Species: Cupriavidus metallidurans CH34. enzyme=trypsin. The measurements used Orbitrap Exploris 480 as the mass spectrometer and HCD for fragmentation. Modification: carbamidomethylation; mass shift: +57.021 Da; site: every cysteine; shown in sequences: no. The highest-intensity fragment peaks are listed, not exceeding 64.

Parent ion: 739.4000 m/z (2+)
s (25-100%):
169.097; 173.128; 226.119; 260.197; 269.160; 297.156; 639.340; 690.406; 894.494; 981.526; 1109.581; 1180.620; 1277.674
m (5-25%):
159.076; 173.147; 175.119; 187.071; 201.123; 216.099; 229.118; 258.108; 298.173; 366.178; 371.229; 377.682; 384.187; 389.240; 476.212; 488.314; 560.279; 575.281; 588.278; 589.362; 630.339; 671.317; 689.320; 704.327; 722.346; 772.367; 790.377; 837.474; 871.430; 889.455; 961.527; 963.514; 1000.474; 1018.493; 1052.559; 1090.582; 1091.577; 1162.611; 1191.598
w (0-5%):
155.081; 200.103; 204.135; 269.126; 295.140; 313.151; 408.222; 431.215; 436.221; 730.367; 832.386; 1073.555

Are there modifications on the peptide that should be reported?
Negative.

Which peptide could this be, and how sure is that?
SLPAGASGFTTVELK
P(correct): 99%

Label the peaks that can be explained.
y11 1109.581
a2 173.128
internal PA 169.097
y12 1180.620
internal PAG 226.119
y9 981.526
y13++ 639.340
internal PAGA 297.156
y8 894.494
y2 260.197
y13 1277.674
y6 690.406
y10 1052.559
b2 201.123
y3-H2O 371.229
y3 389.240
internal PAGAS 384.187
y4 488.314
y5 589.362
y7 837.474
y11-H2O 1091.577
b3 298.173
y9-H2O 963.514
internal VE 229.118
y13-H2O++ 630.339
b10-H2O 871.430
internal GAS 216.099
y12-H2O 1162.611
internal AS 159.076
b5-H2O 408.222
internal TTVE 431.215
internal AGA 200.103

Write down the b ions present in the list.
b2 and b3.

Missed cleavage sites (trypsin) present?
It has none.

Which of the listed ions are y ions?
y2, y3, y4, y5, y6, y7, y8, y9, y10, y11, y12 and y13.

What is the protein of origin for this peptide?
Esterase putative phenylacetic acid degradation-related (Rmet_5184, Q1LCT3), residues 73 to 87.